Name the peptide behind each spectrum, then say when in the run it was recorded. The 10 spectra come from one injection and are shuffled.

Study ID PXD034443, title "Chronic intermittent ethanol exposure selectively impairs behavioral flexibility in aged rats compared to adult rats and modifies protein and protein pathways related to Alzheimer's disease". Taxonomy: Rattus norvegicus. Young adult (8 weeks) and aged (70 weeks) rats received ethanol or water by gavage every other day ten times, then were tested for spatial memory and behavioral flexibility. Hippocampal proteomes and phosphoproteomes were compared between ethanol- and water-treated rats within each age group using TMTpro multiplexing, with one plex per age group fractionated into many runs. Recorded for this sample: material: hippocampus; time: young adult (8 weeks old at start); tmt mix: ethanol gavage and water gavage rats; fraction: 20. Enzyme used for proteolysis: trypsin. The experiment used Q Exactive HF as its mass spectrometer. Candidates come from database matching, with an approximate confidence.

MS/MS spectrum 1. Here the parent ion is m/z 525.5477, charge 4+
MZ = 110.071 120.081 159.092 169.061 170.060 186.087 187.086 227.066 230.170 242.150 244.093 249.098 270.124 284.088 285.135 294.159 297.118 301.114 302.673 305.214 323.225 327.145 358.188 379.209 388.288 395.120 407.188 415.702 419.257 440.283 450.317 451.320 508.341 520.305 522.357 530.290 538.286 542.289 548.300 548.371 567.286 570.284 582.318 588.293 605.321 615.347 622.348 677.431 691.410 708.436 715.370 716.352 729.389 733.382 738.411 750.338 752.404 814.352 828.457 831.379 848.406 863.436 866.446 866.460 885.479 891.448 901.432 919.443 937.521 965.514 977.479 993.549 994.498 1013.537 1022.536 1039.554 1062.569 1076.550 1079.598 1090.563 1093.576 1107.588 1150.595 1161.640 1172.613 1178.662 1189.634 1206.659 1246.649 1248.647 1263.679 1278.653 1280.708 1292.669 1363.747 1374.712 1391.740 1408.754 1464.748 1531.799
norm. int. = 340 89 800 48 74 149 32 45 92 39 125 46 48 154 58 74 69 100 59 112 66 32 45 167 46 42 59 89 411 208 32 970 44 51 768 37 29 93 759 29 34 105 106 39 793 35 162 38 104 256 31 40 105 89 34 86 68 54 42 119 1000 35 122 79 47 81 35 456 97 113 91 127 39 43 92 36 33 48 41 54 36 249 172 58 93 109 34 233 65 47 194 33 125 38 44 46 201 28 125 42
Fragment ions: y1 = 451.320, immonium W = 159.092, y2 = 522.357, immonium H = 110.071, y3 = 708.436, b6 = 1107.588, b7 = 1206.659, b9 = 1391.740, b8 = 1263.679, b5 = 993.549, tag ion = 305.214, a7 = 1178.662, y3-NH3 = 691.410, immonium F = 120.081, b8-NH3 = 1246.649, b6-NH3 = 1090.563, b9-NH3 = 1374.712, a9 = 1363.747, a6 = 1079.598, b7-NH3 = 1189.634
Suggested sequence: [TMTpro]-IQHFYNVGQWAK[TMTpro]
Confidence: high, 99%
RT (min): 48.7

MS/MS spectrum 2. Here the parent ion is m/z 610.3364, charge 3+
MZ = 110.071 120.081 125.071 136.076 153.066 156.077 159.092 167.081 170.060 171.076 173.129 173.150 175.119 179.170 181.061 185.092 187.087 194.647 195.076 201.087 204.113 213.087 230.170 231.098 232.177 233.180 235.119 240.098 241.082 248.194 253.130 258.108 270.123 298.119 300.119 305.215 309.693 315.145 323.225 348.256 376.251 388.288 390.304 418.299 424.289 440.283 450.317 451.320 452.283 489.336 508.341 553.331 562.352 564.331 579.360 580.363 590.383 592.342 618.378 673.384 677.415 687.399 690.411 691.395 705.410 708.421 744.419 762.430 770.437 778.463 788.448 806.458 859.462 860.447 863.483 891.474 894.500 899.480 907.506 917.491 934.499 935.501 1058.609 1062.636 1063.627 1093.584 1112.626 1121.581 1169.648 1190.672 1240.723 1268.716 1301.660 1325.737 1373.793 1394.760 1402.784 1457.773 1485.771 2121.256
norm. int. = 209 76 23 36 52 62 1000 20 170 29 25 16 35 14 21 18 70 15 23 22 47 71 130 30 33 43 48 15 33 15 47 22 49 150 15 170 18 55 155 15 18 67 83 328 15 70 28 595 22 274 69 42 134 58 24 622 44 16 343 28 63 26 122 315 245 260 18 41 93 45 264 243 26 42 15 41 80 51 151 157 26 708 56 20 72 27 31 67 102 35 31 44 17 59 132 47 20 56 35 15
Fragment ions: immonium W = 159.092, b6 = 935.501, y2 = 580.363, y1 = 451.320, b3 = 618.378, b1 = 418.299, y3-NH3 = 691.395, b2 = 489.336, b5-H2O = 788.448, y3 = 708.421, b4 = 705.410, b5 = 806.458, tag ion = 305.215, b6-H2O = 917.491, a6 = 907.506, y2-H2O = 562.352, y3-H2O = 690.411, a1 = 390.304, y4 = 894.500, internal TE-H2O = 213.087, b7 = 1121.581, a4 = 677.415, internal WQ = 315.145, a5 = 778.463, a3 = 590.383, internal TE = 231.098, a7 = 1093.584, b4-H2O = 687.399, internal QE = 258.108, internal AE = 201.087, internal QE-H2O = 240.098
Suggested sequence: [TMTpro]-IAESTEWQEK[TMTpro]
Confidence: high, 99%
RT (min): 56.7

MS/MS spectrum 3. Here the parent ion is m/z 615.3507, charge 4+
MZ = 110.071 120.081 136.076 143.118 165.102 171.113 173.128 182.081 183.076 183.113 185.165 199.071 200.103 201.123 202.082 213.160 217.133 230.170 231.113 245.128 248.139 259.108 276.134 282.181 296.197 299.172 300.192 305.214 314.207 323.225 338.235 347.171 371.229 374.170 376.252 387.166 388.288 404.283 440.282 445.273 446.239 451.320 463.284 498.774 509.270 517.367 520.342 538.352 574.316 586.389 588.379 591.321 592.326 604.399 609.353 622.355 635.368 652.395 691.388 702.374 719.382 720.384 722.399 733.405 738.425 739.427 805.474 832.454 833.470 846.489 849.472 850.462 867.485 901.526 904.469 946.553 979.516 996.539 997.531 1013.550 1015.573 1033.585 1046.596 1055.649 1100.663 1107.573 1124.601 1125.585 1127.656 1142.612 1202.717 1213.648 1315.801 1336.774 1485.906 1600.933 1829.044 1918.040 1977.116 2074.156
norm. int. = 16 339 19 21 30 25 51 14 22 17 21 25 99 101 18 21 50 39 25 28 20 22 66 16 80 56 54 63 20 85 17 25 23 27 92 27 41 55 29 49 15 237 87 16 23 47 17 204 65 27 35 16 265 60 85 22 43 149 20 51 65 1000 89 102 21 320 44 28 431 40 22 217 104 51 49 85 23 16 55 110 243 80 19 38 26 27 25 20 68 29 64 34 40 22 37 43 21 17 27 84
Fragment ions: b4 = 720.384, b5 = 833.470, immonium F = 120.081, y4 = 739.427, b3 = 592.326, b7-H2O = 1015.573, y1 = 451.320, y5-NH3 = 850.462, y2 = 538.352, y3 = 652.395, y5 = 867.485, internal LS = 201.123, internal AQ = 200.103, b1 = 376.252, y4-NH3 = 722.399, b2 = 463.284, b6 = 946.553, internal ILS-H2O = 296.197, b7 = 1033.585, internal QF = 276.134, b3-H2O = 574.316, tag ion = 305.214, internal VAQ = 299.172, y6-NH3 = 997.531, internal SLV = 300.192, b4-H2O = 702.374, internal LS-CO = 173.128, b2-H2O = 445.273, a5 = 805.474, y3-NH3 = 635.368, y8 = 1213.648, y7 = 1142.612, internal VA = 171.113, y7-H2O = 1124.601, internal AQF = 347.171, internal SLVA = 371.229, y5-H2O = 849.472, internal LV = 213.160, internal LV-CO = 185.165, internal VA-CO = 143.118, internal QF-CO = 248.139, y7-NH3 = 1125.585, internal ILS = 314.207, internal SN = 202.082, y2-H2O = 520.342, internal LS-H2O = 183.113, internal SLV-H2O = 282.181, y6-H2O^2+ = 498.774, y6-H2O = 996.539, internal VAQF = 446.239
Suggested sequence: [TMTpro]-ASEQILSLVAQFQSNSK[TMTpro]
Confidence: high, 99%
RT (min): 97.1

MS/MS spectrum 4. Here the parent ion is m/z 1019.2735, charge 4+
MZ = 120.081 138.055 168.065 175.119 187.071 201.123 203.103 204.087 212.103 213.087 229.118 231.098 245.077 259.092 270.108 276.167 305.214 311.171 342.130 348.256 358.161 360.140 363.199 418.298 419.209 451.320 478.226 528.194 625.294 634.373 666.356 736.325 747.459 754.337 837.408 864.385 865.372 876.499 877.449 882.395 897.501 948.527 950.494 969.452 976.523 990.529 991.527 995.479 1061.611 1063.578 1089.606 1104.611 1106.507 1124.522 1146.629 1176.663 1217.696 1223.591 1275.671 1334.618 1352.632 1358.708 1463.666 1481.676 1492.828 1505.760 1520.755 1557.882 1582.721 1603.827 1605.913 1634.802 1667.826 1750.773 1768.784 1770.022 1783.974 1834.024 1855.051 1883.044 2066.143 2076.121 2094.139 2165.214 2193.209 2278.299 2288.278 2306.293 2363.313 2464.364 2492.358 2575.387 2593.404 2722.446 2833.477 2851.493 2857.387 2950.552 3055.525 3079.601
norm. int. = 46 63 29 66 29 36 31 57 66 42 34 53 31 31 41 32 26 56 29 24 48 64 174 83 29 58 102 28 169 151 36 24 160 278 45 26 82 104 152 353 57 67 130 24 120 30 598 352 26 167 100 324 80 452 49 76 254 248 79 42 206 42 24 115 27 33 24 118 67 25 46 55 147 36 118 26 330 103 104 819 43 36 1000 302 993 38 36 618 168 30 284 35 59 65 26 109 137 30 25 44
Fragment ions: b16 = 2094.139, b17 = 2193.209, b14 = 1883.044, b18 = 2306.293, b6 = 991.527, y9 = 1124.522, y7 = 882.395, y8 = 995.479, b13 = 1783.974, b7 = 1104.611, a17 = 2165.214, b20 = 2492.358, y6 = 754.337, b8 = 1217.696, y10 = 1223.591, y11 = 1352.632, y3 = 363.199, y5 = 625.294, b19 = 2363.313, b4 = 747.459, b3 = 634.373, y25 = 2857.387, b11 = 1557.882, y15 = 1768.784, y12 = 1481.676, b23 = 2851.493, a14 = 1855.051, b5 = 876.499, y4 = 478.226, b1 = 418.298, y7-NH3 = 865.372, y9-H2O = 1106.507, y13 = 1582.721, y1 = 175.119, internal PN = 212.103, b22 = 2722.446, internal ETE = 360.140, b21 = 2593.404, internal VPN = 311.171, internal ET = 231.098, internal LED = 358.161, immonium F = 120.081, b25 = 3079.601, a16 = 2066.143, internal ET-H2O = 213.087, y11-H2O = 1334.618, a18 = 2278.299, b18-H2O = 2288.278, y15-H2O = 1750.773, internal DL-CO = 201.123, internal PSRPEV = 666.356, b16-H2O = 2076.121, b21-H2O = 2575.387, internal DL = 229.118, y2 = 276.167, internal ED = 245.077, internal EE = 259.092, internal ET-CO = 203.103, b24 = 2950.552, a20 = 2464.364, internal GE = 187.071, internal ETE-H2O = 342.130, b23-H2O = 2833.477, tag ion = 305.214, y7-H2O = 864.385, y6-H2O = 736.325, y12-H2O = 1463.666
Suggested sequence: [TMTpro]-LSELEDLLPSRPEVPNVIGETEEVELQEFDSTR
Confidence: high, 99%
RT (min): 101.2

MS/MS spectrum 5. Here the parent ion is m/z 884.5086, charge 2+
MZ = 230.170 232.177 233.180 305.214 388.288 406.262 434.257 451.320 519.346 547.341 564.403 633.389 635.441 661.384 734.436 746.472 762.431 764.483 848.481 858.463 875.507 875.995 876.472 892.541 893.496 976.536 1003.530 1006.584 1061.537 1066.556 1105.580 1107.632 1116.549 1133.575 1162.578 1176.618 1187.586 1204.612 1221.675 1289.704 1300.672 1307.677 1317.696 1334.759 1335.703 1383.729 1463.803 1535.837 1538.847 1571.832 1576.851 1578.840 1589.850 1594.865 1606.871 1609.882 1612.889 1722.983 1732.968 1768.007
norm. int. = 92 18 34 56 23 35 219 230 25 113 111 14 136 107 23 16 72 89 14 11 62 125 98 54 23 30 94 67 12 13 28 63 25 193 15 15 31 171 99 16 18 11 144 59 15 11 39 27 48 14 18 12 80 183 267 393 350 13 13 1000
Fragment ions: precursor = 1768.007, y1 = 451.320, b1 = 434.257, b7 = 1133.575, b8 = 1204.612, b9 = 1317.696, y3 = 635.441, precursor-NH3^2+ = 875.995, b2 = 547.341, y2 = 564.403, b3 = 661.384, y8 = 1221.675, b5 = 876.472, y4 = 764.483, b4 = 762.431, y6 = 1006.584, y7 = 1107.632, precursor-H2O^2+ = 875.507, y9 = 1334.759, tag ion = 305.214, y5 = 892.541, a1 = 406.262, b8-NH3 = 1187.586, a7 = 1105.580, a2 = 519.346, b7-NH3 = 1116.549, a4 = 734.436, b9-NH3 = 1300.672, y4-H2O = 746.472, a9 = 1289.704, a8 = 1176.618, a3 = 633.389, a5 = 848.481, b5-H2O = 858.463
Suggested sequence: [TMTpro]-EINTNQEALK[TMTpro]
Confidence: high, 99%
RT (min): 47.7

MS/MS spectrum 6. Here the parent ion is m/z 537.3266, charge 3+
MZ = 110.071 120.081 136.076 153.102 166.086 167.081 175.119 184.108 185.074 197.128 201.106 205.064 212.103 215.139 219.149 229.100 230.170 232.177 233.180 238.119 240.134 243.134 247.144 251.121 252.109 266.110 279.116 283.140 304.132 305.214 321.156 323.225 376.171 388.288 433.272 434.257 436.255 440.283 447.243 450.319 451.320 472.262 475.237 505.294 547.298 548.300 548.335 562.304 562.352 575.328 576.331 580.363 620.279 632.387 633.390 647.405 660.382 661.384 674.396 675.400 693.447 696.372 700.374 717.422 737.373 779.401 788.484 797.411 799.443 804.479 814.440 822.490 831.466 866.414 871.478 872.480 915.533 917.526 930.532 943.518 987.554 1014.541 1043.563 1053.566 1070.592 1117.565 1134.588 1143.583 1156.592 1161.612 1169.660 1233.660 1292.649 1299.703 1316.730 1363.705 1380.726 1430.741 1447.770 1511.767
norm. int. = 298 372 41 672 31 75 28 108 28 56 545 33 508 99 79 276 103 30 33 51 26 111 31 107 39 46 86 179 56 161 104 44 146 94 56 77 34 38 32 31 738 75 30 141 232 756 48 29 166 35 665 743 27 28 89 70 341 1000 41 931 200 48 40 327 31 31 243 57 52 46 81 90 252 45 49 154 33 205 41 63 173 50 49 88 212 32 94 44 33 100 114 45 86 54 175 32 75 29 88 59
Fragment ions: b4 = 675.400, y2 = 580.363, y1 = 451.320, b3 = 576.331, b5 = 788.484, b6 = 917.526, y3 = 693.447, y2-H2O = 562.352, tag ion = 305.214, b2 = 505.294, y4 = 822.490, b1 = 434.257, a4 = 647.405, a3 = 548.335, y4-H2O = 804.479
Suggested sequence: [TMTpro]-EAAVLELEK[TMTpro]
Confidence: high, 99%
RT (min): 68.7

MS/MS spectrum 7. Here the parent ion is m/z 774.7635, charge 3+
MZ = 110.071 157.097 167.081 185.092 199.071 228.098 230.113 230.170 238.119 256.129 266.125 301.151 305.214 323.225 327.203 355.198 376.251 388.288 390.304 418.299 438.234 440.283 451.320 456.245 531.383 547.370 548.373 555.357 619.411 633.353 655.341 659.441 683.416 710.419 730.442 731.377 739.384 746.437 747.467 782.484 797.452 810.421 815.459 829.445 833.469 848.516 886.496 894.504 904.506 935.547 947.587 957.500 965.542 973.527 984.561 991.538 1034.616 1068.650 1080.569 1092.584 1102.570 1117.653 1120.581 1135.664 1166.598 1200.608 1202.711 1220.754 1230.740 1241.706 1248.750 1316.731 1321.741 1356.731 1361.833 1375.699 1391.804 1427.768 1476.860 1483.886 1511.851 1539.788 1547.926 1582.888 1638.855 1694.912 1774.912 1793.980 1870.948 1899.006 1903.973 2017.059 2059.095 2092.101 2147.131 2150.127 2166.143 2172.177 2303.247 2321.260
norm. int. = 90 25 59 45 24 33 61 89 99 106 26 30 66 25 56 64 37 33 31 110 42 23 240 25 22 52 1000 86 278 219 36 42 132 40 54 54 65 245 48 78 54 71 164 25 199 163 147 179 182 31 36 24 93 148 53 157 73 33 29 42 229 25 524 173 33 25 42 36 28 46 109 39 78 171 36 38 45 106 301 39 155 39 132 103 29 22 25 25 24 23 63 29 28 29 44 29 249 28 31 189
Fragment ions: y2 = 548.373, b8 = 1120.581, y3 = 619.411, b4 = 746.437, y1 = 451.320, b8-H2O = 1102.570, b3 = 633.353, b5 = 833.469, b6 = 904.506, b5-H2O = 815.459, y5 = 848.516, b7 = 991.538, b7-H2O = 973.527, b6-H2O = 886.496, internal PSA = 256.129, internal PSA-H2O = 238.119, tag ion = 305.214, internal PSAV = 355.198, internal TQ = 230.113, internal PS-H2O = 167.081, y4-NH3 = 730.442, y4 = 747.467, internal PS = 185.092, y9 = 1202.711, a8 = 1092.584, b11 = 1375.699, b1 = 376.251, y6 = 947.587, internal TQA = 301.151, b9-NH3 = 1200.608, b15 = 1774.912, internal PSAVT = 456.245, internal PS-CO = 157.097
Suggested sequence: [TMTpro]-AEQLSASEPSAVTQAPK[TMTpro]
Confidence: high, 98%
RT (min): 53.6

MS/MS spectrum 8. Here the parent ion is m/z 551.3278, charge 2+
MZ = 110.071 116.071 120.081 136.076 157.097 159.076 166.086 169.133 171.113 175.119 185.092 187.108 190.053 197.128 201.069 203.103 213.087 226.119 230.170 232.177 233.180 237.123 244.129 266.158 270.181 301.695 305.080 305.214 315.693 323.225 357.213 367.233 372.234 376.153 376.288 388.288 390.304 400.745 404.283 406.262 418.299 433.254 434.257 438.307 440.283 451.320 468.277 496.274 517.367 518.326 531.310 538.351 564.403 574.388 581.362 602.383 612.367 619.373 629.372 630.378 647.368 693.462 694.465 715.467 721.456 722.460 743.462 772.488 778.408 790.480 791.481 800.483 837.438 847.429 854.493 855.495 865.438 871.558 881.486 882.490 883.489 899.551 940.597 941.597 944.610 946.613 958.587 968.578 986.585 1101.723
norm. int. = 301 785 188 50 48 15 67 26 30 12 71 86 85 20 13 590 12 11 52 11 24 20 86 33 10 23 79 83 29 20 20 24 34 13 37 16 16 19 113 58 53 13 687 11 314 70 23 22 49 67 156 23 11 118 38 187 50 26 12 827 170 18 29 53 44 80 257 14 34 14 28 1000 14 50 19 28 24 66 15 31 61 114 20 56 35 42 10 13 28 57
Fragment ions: b5 = 800.483, b3 = 630.378, y1 = 116.071, b1 = 434.257, y2 = 203.103, b4 = 743.462, a3 = 602.383, b2 = 531.310, b6 = 899.551, internal GVS = 244.129, internal VS = 187.108, tag ion = 305.214, y2-H2O = 185.092, a6 = 871.558, a1 = 406.262, a4 = 715.467, b3-H2O = 612.367, internal GV = 157.097, internal LG = 171.113, b7 = 986.585, internal PV-CO = 169.133, internal PVLG = 367.233, internal LGVS = 357.213, internal PV = 197.128, a5 = 772.488, b7-H2O = 968.578, internal GVS-H2O = 226.119, a7 = 958.587, internal VLG = 270.181
Suggested sequence: [TMTpro]-EPVLGVSP
Confidence: high, 99%
RT (min): 73.6

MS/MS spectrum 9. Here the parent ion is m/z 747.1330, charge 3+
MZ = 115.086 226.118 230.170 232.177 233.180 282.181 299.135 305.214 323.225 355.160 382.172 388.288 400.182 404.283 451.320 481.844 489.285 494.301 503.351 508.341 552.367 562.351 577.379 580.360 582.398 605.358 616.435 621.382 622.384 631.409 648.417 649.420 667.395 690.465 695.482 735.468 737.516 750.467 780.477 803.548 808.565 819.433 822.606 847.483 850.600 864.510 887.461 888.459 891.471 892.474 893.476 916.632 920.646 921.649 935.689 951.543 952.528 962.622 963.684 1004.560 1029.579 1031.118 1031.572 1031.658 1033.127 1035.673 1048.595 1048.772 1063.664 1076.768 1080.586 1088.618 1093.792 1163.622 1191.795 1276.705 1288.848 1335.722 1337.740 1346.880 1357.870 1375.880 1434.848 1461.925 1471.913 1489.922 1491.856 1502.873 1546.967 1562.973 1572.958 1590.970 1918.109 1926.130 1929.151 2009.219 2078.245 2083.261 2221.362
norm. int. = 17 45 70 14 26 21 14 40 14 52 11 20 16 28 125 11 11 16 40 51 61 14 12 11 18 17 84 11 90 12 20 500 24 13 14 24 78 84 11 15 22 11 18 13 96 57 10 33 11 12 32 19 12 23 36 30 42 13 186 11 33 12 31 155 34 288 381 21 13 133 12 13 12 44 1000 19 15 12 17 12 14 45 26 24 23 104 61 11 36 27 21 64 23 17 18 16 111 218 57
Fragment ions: b5 = 1191.795, y3 = 649.420, y7 = 1048.595, b3 = 963.684, b4 = 1076.768, y1 = 451.320, b8 = 1489.922, b2 = 850.600, y4 = 750.467, b1 = 737.516, b9 = 1590.970, y2 = 552.367, y5 = 864.510, b7 = 1375.880, y8 = 1163.622, tag ion = 305.214, a3 = 935.689, y7-NH3 = 1031.572, y6 = 951.543, a9 = 1562.973, a8 = 1461.925, b8-H2O = 1471.913, b9-H2O = 1572.958, a4 = 1048.772, y9 = 1276.705, a2 = 822.606, internal PSNT = 400.182, b6 = 1288.848, b7-H2O = 1357.870, internal PSN = 299.135, y5-NH3 = 847.483, y3-H2O = 631.409, y11 = 1502.873
Suggested sequence: [TMTpro]-K[TMTpro]LLLDPSNTPTK[TMTpro]
Confidence: high, 99%
RT (min): 61.3

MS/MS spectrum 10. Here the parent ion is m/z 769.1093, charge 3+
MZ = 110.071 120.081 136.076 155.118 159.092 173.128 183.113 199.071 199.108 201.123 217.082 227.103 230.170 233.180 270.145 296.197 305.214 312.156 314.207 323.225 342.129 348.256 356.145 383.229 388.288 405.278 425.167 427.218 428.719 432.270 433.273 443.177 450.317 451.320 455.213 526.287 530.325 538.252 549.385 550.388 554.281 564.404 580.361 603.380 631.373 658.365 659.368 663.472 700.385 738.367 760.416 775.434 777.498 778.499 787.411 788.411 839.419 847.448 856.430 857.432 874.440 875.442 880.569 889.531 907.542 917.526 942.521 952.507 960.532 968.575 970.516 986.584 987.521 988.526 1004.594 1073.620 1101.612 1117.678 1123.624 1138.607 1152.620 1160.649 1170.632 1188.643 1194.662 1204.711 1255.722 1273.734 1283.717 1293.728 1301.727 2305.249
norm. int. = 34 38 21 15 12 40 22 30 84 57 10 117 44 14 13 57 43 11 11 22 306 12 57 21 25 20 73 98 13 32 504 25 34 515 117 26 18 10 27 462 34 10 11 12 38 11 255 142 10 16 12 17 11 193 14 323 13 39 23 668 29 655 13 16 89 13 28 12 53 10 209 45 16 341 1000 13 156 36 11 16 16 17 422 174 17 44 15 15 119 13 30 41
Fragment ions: y6 = 1004.594, b5-H2O = 857.432, b5 = 875.442, y1 = 451.320, b1 = 433.273, y2 = 550.388, b8-H2O = 1170.632, b6 = 988.526, b4 = 788.411, internal PED = 342.129, b3 = 659.368, b6-H2O = 970.516, y4 = 778.499, b8 = 1188.643, b7 = 1101.612, y3 = 663.472, b9-H2O = 1283.717, internal PE = 227.103, internal LPED = 455.213, internal SLPE = 427.218, y5 = 907.542, internal PE-CO = 199.108, internal SLL-H2O = 296.197, internal SL = 201.123, internal PEE = 356.145, a6 = 960.532, y6-H2O = 986.584, y8 = 1204.711, tag ion = 305.214, internal SL-CO = 173.128, a5 = 847.448, a3 = 631.373, y7 = 1117.678, internal PEDIV = 554.281, internal ES-H2O = 199.071, b9 = 1301.727, internal PEES = 443.177, internal SL-H2O = 183.113, a1 = 405.278, b2 = 530.325, a8 = 1160.649, y5-H2O = 889.531, a9 = 1273.734, a7 = 1073.620, a4 = 760.416, internal SLL = 314.207, internal ES = 217.082
Suggested sequence: [TMTpro]-QPEESLLSLPEDIVK[TMTpro]
Confidence: high, 99%
RT (min): 93.5